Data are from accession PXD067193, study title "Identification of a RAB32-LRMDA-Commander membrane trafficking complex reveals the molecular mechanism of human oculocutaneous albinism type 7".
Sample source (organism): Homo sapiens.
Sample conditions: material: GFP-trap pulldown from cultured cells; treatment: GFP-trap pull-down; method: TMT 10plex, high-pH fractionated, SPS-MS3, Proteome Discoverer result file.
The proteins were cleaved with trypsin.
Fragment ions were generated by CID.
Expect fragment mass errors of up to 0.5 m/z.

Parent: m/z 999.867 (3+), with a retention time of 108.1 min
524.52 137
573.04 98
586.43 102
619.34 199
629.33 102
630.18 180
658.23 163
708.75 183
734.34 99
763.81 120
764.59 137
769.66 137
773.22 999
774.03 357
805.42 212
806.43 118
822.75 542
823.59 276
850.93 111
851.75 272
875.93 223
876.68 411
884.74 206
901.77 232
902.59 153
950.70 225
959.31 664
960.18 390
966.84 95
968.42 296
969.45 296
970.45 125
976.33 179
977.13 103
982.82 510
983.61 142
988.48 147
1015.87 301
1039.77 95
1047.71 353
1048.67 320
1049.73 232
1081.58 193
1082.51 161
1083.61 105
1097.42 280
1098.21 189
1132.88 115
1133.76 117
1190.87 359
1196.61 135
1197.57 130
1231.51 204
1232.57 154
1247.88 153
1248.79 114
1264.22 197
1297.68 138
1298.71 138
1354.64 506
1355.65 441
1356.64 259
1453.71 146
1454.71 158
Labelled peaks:
b10++: 773.22
b14++: 959.31
b11++: 822.75
y12+: 1354.64
y12+ M+1: 1355.65
b5+: 1047.71
b15++: 1015.87
y8+: 968.42
b16++: 1097.42
b13++: 901.77
y7+: 805.42
y5+: 619.34
y9+: 1081.58
b9++: 708.75
y18++: 976.33
b8++: 658.23
y9+ M+1: 1082.51
y13+ M+1: 1454.71
b19++: 1247.88
y13+: 1453.71
y11+: 1297.68
y11+ M+1: 1298.71
b5++: 524.52
y10+: 1196.61
y7+ M+1: 806.43
b17++: 1132.88
b12++: 850.93
y6+: 734.34
b6++: 573.04
Top candidate: [TMT6plex]-K[TMT6plex]LEAFPLGTEVGTDIYADDETVR
How sure: secure
PTMs: a TMT 6/10/11-plex tag on the N-terminus and a TMT 6/10/11-plex tag on K1; Theoretical neutral mass: 2996.5748 Da; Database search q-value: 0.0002; Taxon: Homo sapiens; Observed mass: 2996.579 Da; Residues the ladder does not order: K1-F5, L7-G8, E20-R23